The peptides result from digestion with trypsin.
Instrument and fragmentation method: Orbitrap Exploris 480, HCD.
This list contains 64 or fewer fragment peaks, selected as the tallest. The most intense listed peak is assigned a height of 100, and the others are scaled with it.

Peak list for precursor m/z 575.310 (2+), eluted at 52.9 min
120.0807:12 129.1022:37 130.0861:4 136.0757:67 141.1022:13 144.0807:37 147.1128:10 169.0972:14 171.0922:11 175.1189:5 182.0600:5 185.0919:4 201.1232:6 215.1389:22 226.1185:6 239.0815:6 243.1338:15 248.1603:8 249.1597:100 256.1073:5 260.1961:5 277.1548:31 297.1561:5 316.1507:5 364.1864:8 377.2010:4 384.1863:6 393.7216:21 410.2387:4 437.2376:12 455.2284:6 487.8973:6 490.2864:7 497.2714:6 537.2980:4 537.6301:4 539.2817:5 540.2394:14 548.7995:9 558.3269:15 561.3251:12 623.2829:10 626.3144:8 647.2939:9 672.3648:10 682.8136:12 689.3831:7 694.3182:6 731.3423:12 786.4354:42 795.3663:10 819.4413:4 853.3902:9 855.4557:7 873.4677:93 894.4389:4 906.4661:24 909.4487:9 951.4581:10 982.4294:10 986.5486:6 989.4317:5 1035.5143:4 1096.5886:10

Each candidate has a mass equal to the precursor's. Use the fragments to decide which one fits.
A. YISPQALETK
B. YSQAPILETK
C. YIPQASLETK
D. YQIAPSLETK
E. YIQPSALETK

Which one? A, YISPQALETK.

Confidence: high, 99%
Fragment matches: 129.1022 (y1-H2O) | 130.0861 (y1-NH3) | 136.0757 (Y immonium) | 147.1128 (y1) | 185.0919 (int. SP) | 201.1232 (int. IS) | 215.1389 (int. LE-CO) | 226.1185 (int. PQ) | 243.1338 (int. LE) | 248.1603 (y2) | 249.1597 (a2) | 277.1548 (b2) | 297.1561 (int. PQA) | 364.1864 (b3) | 377.2010 (y3) | 384.1863 (int. SPQA) | 393.7216 (y7++) | 410.2387 (int. PQAL) | 437.2376 (y8++) | 490.2864 (y4) | 539.2817 (int. PQALE) | 561.3251 (y5) | 689.3831 (y6) | 786.4354 (y7) | 855.4557 (y8-H2O) | 873.4677 (y8) | 986.5486 (y9)